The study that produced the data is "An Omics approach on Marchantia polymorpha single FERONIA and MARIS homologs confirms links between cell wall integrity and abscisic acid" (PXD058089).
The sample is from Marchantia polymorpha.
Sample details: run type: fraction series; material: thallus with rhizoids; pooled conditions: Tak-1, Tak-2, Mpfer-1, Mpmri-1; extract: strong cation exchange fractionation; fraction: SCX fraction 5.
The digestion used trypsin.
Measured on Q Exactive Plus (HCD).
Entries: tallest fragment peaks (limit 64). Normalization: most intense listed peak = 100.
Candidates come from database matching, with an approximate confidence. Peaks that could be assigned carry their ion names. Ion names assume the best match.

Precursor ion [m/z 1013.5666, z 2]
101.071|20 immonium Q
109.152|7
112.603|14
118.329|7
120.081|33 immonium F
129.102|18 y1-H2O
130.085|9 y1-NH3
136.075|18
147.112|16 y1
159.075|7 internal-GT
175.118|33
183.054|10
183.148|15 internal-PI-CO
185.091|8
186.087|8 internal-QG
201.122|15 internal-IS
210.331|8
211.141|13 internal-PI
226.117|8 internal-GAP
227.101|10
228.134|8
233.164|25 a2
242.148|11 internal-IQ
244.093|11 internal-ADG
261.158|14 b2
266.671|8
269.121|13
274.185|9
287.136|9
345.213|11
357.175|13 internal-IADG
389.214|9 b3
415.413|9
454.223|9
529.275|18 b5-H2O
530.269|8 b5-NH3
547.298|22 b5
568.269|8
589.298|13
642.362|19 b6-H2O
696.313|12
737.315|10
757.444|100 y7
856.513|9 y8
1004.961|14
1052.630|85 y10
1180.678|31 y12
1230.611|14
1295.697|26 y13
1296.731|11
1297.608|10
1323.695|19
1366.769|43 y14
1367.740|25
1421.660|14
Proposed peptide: FIQGTIADGAPVVPISAQ[Deamidated]LK (0.95)
Formula: C93H152N22O28
Mass error: +2.0 ppm
Intensity explained: 64%
Neutral mass: 2025.119 Da